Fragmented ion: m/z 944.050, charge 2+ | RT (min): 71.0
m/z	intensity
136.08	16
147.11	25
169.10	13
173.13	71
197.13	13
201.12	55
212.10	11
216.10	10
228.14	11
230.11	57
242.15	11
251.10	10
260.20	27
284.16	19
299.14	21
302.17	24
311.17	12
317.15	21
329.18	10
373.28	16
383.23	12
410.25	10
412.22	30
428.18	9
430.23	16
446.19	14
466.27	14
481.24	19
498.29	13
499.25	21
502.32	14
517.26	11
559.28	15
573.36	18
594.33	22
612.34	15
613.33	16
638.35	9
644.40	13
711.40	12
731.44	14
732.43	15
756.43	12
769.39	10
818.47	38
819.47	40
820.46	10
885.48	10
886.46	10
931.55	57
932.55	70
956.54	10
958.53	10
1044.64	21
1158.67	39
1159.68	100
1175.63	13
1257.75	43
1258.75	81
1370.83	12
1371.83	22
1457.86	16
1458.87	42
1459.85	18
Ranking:
  SLTQSLVNILSSAAEILK: 0.99
Monoisotopic mass: 1886.0724 Da
Backbone bonds with an ion: 16 of 17
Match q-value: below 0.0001
From protein: Apolipophorins (Q9U943)
Precursor neutral mass: 1886.085 Da
Explained peaks: y1 147.11, a2 173.13, b2 201.12, internal TQ-H2O 212.10, internal QS 216.10, internal NI 228.14, internal TQ 230.11, y2 260.20, b3-H2O 284.16, internal TQS-H2O 299.14, b3 302.17, internal QSL-H2O 311.17, internal TQS 317.15, internal QSL 329.18, y3 373.28, b4-H2O 412.22, b4 430.23, b5-H2O 499.25, y4 502.32, b5 517.26, y5 573.36, b6-H2O 612.34, y6 644.40, b7-H2O 711.40, y7 731.44, y8 818.47, y9 931.55, b9 956.54, y10 1044.64, y11 1158.67, y12 1257.75, y13 1370.83, y14 1457.86

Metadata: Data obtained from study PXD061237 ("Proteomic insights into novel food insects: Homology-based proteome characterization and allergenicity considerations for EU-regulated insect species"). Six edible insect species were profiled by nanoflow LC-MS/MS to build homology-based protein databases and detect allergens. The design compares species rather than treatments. Sample conditions: material: dried whole insect powder. Protein digestion was performed with trypsin. Note that the instrument was Q Exactive HF.